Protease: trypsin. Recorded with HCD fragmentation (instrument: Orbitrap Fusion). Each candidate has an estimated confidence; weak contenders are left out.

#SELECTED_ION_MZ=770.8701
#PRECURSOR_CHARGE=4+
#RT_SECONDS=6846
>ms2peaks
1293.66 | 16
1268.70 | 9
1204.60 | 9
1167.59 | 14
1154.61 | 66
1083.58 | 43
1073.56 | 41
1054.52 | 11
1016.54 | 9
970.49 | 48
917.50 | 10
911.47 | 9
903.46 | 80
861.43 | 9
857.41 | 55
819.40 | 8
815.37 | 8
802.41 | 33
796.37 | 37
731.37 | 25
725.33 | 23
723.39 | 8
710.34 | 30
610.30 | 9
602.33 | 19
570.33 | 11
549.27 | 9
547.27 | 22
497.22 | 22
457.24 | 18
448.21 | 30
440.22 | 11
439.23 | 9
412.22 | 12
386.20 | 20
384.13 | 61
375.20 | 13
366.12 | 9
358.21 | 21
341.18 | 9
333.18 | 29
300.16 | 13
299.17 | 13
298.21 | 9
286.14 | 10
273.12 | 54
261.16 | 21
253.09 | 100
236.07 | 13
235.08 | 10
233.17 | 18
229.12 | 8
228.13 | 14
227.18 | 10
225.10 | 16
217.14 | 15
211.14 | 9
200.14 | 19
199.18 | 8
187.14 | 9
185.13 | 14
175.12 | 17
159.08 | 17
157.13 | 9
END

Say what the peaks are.
y1 at 175.12; y3 at 375.20; y5 at 602.33; y6 at 731.37; y7 at 802.41; y8 at 903.46; y9 at 1016.54; y10 at 1073.56; y15^2+ at 861.43; b2 at 253.09; b3 at 384.13; b4 at 497.22; b5 at 610.30; b6 at 725.33; b7 at 796.37; y12-64 at 1293.66; b2-18 at 235.08; b3-18 at 366.12; a2 at 225.10; int(NIA) at 299.17; int(LDA) at 300.16

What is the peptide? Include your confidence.
DHMILDALTDAYHNIHM[Oxidation]GITAENIAER
Certainty: very high

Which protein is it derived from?
Acetyl-CoA C-acetyltransferase (atoB, D5RE94), residues 142 to 168.

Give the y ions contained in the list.
y1, y3, y5, y6, y7, y8, y9, y10 and y15.